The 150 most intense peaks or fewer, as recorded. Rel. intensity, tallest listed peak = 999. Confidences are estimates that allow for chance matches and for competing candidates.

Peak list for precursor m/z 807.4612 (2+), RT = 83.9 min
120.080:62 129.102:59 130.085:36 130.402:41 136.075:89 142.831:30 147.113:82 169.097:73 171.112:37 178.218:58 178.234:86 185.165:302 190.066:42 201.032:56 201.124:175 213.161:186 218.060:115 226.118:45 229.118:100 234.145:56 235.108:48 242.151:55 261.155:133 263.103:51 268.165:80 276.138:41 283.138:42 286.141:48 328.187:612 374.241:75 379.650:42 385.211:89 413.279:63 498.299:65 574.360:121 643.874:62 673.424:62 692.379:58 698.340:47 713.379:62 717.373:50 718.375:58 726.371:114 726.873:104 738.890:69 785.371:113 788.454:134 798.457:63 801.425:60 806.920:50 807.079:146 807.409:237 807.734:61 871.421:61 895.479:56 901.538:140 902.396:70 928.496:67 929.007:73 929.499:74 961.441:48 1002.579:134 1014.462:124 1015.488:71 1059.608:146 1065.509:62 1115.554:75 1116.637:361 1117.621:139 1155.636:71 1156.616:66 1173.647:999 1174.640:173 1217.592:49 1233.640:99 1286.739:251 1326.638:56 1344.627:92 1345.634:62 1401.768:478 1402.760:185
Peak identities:
ion	m/z
y1	147.113
y2	261.155
y3	374.241
y5	574.360
y6	673.424
y7	788.454
y8	901.538
y9	1002.579
y10	1059.608
y11	1116.637
y12	1173.647
y13	1286.739
y13++	643.874
y14	1401.768
b2	213.161
b3	328.187
b5	498.299
b8	713.379
y1-H2O	129.102
y1-NH3	130.085
y12-H2O	1155.636
y12-NH3	1156.616
y14-H2O++	692.379
a2	185.165
parent-H2O++	798.457
int. LG	171.112
int. SL	201.124
int. ID	229.118
int. DLG	286.141
int. VSLL	413.279
y12 isotope	1174.640
y14 isotope	1402.760
Rank 1: VIDLGGGTLDVSLLNK (0.99)
Modifications: none; Theoretical neutral mass: 1612.9036 Da; Matched intensity: 61%; Backbone bonds with an ion: 13 of 15; From protein: Heat shock 70 kDa protein 13 (Hspa13, Q8BM72); Species: Mus musculus; Observed mass: 1612.908 Da

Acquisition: The enzyme used for digestion was trypsin. Spectra were acquired by HCD fragmentation; the instrument was Orbitrap Fusion Lumos.